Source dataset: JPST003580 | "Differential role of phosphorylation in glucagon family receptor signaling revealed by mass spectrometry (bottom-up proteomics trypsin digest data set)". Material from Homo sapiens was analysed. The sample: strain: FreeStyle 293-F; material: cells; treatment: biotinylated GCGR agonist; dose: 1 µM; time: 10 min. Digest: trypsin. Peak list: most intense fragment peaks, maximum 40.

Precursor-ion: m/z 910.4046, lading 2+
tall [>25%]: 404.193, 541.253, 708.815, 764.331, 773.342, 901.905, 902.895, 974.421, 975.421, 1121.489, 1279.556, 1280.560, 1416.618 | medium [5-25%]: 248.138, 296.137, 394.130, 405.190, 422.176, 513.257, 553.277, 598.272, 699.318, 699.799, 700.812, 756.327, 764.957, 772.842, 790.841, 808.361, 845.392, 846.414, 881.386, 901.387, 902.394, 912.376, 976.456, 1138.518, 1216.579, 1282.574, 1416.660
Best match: [Carbamidomethyl]-FAQHGTFEYEYSQR
ID confidence: 90%
Modifications: carbamidomethylation on the N-terminus
Molecular formula: C82H110N22O26
Precursor error: -0.8 ppm
Matched intensity: 73%
Bond coverage: 9 of 13
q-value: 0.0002
Protein match: Splicing factor, proline- and glutamine-rich (SFPQ, P23246)
Position in protein: 480-493
Measured neutral mass: 1818.795 Da
Ions assigned: 553.277 -> y(4) | 845.392 -> y(6) +YE | 974.421 -> y(7) +E | 1121.489 -> y(8) +F | 1279.556 -> y(10) +GT | 1416.618 -> y(11) +H | 708.815 -> y(11)²⁺ | 772.842 -> y(12)²⁺ +Q | 808.361 -> y(13)²⁺ +A | 404.193 -> b(3) +[Carbamidomethyl]-FAQ | 541.253 -> b(4) +H | 598.272 -> b(5) +G | 699.318 -> b(6) +T | 975.421 -> b(8) +FE | 699.799 -> y(11)-H2O²⁺ | 764.331 -> y(12)-NH3²⁺ | 248.138 -> a(2) | 513.257 -> a(4) | 901.387 -> precursor-H2O²⁺ | 901.905 -> precursor-NH3²⁺ | 296.137 -> internal HGT | 773.342 -> y(12)²⁺ M+1 | 1280.560 -> y(10) M+1